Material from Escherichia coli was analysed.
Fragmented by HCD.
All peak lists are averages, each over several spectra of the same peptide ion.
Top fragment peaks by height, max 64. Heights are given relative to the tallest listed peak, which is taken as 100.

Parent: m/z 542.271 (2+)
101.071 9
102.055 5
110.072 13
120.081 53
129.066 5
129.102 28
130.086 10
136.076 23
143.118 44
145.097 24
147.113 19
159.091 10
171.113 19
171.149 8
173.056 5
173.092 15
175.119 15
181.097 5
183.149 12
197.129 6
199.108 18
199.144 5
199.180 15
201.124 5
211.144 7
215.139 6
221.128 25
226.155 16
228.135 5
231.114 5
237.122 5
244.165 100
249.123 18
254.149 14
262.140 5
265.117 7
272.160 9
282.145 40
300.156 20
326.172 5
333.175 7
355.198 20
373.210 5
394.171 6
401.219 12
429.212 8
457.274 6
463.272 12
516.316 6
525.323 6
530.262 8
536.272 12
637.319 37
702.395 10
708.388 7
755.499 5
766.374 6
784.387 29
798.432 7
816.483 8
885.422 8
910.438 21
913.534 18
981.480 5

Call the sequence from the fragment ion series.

Neutral mass 1082.527 Da (precursor m/z 542.271, 2+).

y series, C-terminal end first, starting from the mass of water plus a proton (19.018):
y1 147.113: +128.095 = K
y2 244.165: +97.052 = P
y3 373.210: +129.045 = E
y4 536.272: +163.062 = Y
y5 637.319: +101.047 = T
y6 784.387: +147.068 = F
Step from the last y ion to MH+: 299.15 = perhaps L/I + W (order unknown)

Beginning at a proton (1.007), read the b ions from the N-terminus:
b2 199.108: +198.101 = perhaps P + T (order unknown)
b3 300.156: +101.048 = T

These steps get as far as (198.101 Da)TFTYEPK, leaving the gaps open.

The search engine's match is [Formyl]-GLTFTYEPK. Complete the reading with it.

Gap 198.101 -> [Formyl]-GL (198.100)
The whole peptide comes to 1082.528 Da, against 1082.527 measured.

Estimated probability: 98%
Peak identities:
102.055: imm E
120.081: imm F
129.102: y(1)-H2O+
130.086: y(1)-NH3+
136.076: imm Y
147.113: y(1)+
171.113: a(2)+
181.097: b(2)-H2O+
197.129: internal LT-H2O
199.108: b(2)+
215.139: internal LT
221.128: internal TF-CO
226.155: y(2)-H2O+
231.114: internal TF-H2O
237.122: internal TY-CO
244.165: y(2)+
249.123: internal TF
265.117: internal TY
272.160: a(3)+
282.145: b(3)-H2O+
300.156: b(3)+
355.198: y(3)-H2O+
373.210: y(3)+
429.212: b(4)-H2O+
530.262: b(5)-H2O+
536.272: y(4)+
637.319: y(5)+
766.374: y(6)-H2O+
784.387: y(6)+